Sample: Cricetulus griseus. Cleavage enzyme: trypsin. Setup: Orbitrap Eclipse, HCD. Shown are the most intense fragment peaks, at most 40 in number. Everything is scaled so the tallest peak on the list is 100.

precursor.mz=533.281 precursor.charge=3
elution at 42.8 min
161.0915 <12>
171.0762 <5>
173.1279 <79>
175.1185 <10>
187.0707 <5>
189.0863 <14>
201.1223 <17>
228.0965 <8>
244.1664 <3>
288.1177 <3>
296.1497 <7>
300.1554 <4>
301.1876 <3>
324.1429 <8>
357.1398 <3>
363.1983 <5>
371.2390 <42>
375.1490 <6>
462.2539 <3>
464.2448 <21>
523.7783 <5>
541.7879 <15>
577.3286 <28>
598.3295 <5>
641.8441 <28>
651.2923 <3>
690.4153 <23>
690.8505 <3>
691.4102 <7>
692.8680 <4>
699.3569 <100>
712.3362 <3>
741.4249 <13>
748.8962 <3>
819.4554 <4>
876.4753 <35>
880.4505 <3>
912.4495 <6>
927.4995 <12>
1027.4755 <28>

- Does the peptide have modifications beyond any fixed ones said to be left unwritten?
  No modifications to list.

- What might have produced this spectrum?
  TVDSLGQGTRPDPVR
Estimated confidence: very strong

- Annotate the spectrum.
  a2: 173.1279
y1: 175.1185
b2: 201.1223
y3: 371.2390
y10^2: 541.7879
y11^2: 598.3295
y12^2: 641.8441
y13-NH3^2: 690.8505
y13^2: 699.3569
y14^2: 748.8962

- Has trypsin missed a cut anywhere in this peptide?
  The peptide contains none.

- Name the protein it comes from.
  ATP-dependent RNA helicase (Ddx10, G3HFP5), residues 4 to 18.